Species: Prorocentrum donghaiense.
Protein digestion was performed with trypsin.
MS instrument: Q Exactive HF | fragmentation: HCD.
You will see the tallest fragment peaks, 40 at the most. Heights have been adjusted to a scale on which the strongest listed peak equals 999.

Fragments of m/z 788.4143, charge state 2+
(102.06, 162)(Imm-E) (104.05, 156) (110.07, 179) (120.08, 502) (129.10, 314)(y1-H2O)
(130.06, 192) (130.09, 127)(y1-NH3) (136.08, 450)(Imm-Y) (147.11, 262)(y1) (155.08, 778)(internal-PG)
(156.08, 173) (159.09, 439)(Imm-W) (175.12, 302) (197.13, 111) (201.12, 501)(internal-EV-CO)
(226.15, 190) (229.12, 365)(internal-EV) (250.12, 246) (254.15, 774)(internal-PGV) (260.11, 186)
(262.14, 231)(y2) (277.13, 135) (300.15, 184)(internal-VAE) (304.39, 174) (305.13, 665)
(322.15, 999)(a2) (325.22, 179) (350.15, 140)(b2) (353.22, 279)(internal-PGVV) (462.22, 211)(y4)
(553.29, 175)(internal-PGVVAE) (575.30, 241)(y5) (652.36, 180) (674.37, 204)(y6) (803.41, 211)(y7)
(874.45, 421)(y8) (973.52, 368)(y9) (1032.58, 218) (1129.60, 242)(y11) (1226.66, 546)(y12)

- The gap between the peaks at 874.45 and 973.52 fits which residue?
  Between the peaks lies a gap of 99.07, matching valine (V), for which the residue mass is 99.07.

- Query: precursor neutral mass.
  Subtract 1.00728 from the m/z and multiply the result by 2: 1574.814 Da.

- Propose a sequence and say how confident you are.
  WYPGVVAEVLAEDK (90%)

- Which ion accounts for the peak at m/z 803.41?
  Assignment for m/z 803.41: y7, i.e. the last 7 residues (EVLAEDK), charge 1+.